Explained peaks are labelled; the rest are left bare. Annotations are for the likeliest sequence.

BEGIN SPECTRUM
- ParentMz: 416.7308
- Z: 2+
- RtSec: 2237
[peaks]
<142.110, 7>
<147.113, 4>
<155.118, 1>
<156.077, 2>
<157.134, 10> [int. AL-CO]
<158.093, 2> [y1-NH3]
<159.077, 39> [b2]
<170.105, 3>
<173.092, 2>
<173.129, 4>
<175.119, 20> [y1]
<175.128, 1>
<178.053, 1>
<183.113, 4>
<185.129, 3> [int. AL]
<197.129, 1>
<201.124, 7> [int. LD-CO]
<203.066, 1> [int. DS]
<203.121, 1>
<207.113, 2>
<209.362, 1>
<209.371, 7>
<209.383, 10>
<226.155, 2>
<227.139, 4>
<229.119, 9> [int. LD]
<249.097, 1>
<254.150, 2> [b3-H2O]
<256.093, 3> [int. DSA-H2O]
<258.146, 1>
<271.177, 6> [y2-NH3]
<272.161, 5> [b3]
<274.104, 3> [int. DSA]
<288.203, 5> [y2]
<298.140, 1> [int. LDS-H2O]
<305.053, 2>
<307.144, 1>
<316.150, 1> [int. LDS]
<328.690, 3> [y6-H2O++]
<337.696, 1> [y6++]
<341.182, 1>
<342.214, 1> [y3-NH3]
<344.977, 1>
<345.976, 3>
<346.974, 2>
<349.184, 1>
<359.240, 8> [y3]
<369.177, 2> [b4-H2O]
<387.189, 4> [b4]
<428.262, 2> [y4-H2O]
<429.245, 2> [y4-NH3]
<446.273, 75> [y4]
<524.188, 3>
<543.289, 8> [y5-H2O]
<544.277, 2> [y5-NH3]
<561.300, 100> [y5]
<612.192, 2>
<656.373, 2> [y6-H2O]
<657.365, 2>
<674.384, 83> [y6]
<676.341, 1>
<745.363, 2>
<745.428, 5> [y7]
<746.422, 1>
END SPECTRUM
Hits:
* SALDSAIR: 0.99
Modifications: none
Calculated mass: 831.4450 Da
Share of listed intensity explained: 84%
Bond coverage: 7 of 7
Organism: Mus musculus
Stretches of unproven order: none

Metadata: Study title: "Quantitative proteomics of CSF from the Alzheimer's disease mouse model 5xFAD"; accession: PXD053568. The sample was obtained from Mus musculus. Sample conditions: material: cerebrospinal fluid. For digestion, trypsin was used. The instrument was Q Exactive HF, and the fragmentation method was HCD.